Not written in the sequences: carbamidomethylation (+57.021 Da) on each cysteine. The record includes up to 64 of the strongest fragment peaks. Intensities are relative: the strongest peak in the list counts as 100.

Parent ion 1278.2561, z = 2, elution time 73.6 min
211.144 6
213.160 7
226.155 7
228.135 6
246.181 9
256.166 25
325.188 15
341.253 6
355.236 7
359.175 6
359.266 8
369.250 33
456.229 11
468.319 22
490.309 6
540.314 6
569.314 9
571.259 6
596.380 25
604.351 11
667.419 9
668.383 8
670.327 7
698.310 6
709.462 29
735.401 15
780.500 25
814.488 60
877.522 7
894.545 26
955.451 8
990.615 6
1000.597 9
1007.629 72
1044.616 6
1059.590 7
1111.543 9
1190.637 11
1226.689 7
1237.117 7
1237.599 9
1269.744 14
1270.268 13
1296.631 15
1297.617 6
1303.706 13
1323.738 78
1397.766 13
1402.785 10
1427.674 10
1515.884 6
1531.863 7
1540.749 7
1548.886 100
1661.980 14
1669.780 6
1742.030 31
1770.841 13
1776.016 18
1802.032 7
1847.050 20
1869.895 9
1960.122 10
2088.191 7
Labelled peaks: 246.181 y2 | 359.266 y3 | 490.309 y4 | 604.351 y5 | 814.488 y7 | 1000.597 y9 | 1226.689 y11 | 1323.738 y12 | 1548.886 y14 | 1661.980 y15 | 1776.016 y16 | 1847.050 y17 | 1960.122 y18 | 2088.191 y19 | 256.166 b3 | 369.250 b4 | 468.319 b5 | 596.380 b6 | 709.462 b7 | 780.500 b8 | 894.545 b9 | 1007.629 b10 | 1742.030 b17 | 341.253 y3-18 | 1531.863 y14-17 | 877.522 b9-17 | 1269.744 prec-17^2 | 211.144 internal LP | 213.160 internal LV | 226.155 internal PK | 228.135 internal VQ | 325.188 internal NLP | 359.175 internal INM | 456.229 internal PINM | 569.314 internal PINML | 668.383 internal PINMLV
Peptide matches:
#1 AALLVQLANLPKPPESVPINMLVK	99%
PTMs: none
Chemical formula: C118H203N29O31S
Precursor error: +2.2 ppm
Explained intensity: 75%
Backbone bonds with an ion: 16 of 23
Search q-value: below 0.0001
Organism: Photorhabdus laumondii
Residues whose order the peaks leave open: A1-L3, P11-K12, P14-E15, S16-V17, P18-I19, V23-K24

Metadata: Species: Photorhabdus laumondii. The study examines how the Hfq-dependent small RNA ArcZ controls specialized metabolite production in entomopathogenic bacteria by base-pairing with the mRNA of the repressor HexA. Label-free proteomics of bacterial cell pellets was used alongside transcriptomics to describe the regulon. The proteins had been digested by trypsin. Which instrument? Q Exactive.